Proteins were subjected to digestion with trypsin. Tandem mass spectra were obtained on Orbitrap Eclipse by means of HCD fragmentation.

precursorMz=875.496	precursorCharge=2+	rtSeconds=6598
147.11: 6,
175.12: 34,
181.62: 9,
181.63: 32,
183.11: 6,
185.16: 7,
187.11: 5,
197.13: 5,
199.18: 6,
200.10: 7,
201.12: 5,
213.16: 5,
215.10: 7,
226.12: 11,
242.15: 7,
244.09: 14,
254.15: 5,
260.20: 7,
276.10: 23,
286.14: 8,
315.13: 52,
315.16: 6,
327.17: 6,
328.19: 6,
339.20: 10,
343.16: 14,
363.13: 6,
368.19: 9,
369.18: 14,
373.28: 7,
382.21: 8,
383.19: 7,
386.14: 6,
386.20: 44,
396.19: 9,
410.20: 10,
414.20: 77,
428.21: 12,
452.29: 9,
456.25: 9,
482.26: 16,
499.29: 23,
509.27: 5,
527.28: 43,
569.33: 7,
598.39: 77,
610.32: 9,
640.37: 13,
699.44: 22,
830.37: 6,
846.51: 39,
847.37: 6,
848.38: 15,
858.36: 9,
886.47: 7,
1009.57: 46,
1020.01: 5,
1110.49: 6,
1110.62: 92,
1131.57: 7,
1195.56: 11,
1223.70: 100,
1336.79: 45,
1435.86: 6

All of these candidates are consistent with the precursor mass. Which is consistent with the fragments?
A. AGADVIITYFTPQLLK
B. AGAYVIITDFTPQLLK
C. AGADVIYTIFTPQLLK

A, peptide AGADVIITYFTPQLLK. Ion types: b and y; matched: 16 for A, 7 for B and 13 for C.

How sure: firm, 99%
Fragment assignments:
| m/z | ion |
|---|---|
| 147.11 | y1 |
| 185.16 | int VI-CO |
| 187.11 | int DV-CO |
| 200.10 | b3 |
| 213.16 | int VI |
| 215.10 | int DV |
| 226.12 | int PQ |
| 242.15 | int QL |
| 244.09 | int GAD |
| 260.20 | y2 |
| 286.14 | int ADV |
| 315.13 | b4 |
| 327.17 | int TPQ |
| 328.19 | int DVI |
| 339.20 | int PQL |
| 343.16 | int GADV |
| 373.28 | y3 |
| 386.20 | a5 |
| 396.19 | b5-H2O |
| 414.20 | b5 |
| 452.29 | int PQLL |
| 499.29 | a6 |
| 509.27 | b6-H2O |
| 527.28 | b6 |
| 598.39 | y5 |
| 640.37 | b7 |
| 699.44 | y6 |
| 846.51 | y7 |
| 886.47 | b9-H2O |
| 1009.57 | y8 |
| 1110.62 | y9 |
| 1223.70 | y10 |
| 1336.79 | y11 |
| 1435.86 | y12 |